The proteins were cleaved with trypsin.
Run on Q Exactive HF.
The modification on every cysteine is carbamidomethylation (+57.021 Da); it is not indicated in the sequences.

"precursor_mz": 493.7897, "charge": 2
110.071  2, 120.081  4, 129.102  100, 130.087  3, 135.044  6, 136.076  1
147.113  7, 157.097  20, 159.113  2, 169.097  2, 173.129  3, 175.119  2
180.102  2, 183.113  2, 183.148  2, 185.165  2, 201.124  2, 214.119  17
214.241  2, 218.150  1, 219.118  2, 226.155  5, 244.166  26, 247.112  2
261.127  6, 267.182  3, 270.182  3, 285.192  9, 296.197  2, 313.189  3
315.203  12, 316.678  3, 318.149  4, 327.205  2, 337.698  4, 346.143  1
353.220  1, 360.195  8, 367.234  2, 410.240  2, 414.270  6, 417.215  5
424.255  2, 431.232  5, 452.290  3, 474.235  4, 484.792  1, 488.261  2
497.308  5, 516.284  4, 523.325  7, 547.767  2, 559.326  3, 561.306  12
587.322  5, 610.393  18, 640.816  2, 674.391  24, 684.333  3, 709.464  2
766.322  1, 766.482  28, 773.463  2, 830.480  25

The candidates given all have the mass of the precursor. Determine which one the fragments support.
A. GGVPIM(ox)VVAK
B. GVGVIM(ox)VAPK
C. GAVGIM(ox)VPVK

Answer: B
Totals of matched b and y ions: 5 for A, 12 for B and 1 for C.

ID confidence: 99%
Assignments:
m/z 147.113: y1
m/z 244.166: y2
m/z 315.203: y3
m/z 414.270: y4
m/z 561.306: y5
m/z 674.391: y6
m/z 337.698: y6++
m/z 773.463: y7
m/z 830.480: y8
m/z 157.097: b2
m/z 214.119: b3
m/z 313.189: b4
m/z 130.087: y1-NH3
m/z 226.155: y2-H2O
m/z 497.308: y5-CH4SO
m/z 610.393: y6-CH4SO
m/z 709.464: y7-CH4SO
m/z 766.482: y8-CH4SO
m/z 129.102: a2
m/z 285.192: a4
m/z 169.097: internal AP
m/z 219.118: internal M(ox)V-CO
m/z 247.112: internal M(ox)V
m/z 261.127: internal IM(ox)
m/z 270.182: internal GVI
m/z 318.149: internal M(ox)VA
m/z 360.195: internal VIM(ox)
m/z 417.215: internal GVIM(ox)
m/z 431.232: internal IM(ox)VA